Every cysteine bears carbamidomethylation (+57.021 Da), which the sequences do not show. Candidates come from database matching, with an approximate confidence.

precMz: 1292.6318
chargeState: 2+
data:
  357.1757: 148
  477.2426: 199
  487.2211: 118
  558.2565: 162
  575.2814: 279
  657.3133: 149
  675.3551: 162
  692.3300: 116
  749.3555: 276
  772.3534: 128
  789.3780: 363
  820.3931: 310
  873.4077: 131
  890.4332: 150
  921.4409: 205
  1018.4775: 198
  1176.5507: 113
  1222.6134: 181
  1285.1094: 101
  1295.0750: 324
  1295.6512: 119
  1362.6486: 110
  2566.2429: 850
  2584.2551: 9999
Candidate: QDLFAVDTQTGSVTSLTAGGSAGSWK
Est. probability: 0.90
Modified residues: none
Chemical formula: C111H174N30O41
Calculated mass: 2583.2453 Da
Backbone bonds with an ion: 12 of 25
Precursor neutral mass: 2583.249 Da
Order not fixed by the main ion series: Q1-L3, F4-A5, V6-D7, T10-G11, S12-V13, T14-L16, G20-A22, G23-K26
Ion assignments: precursor = 2584.2551, b7 = 789.3780, y9 = 820.3931, b5 = 575.2814, y8 = 749.3555, y10 = 921.4409, y4 = 477.2426, b9 = 1018.4775, y13 = 1222.6134, b5-17 = 558.2565, b8 = 890.4332, b3 = 357.1757, b7-17 = 772.3534, b4-17 = 487.2211, y7 = 692.3300, b11 = 1176.5507, b13 = 1362.6486

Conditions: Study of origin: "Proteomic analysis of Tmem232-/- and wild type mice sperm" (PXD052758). Sample origin: Mus musculus. Sample conditions: material: sperm from caudal epididymis; time: 8 weeks old; multiplexed genotypes: Tmem232 knockout and wild type. Digestion was done with trypsin. Data were collected on timsTOF Pro. The peak lists were processed by MaxQuant, which moves fragments of known charge to their 1+ m/z.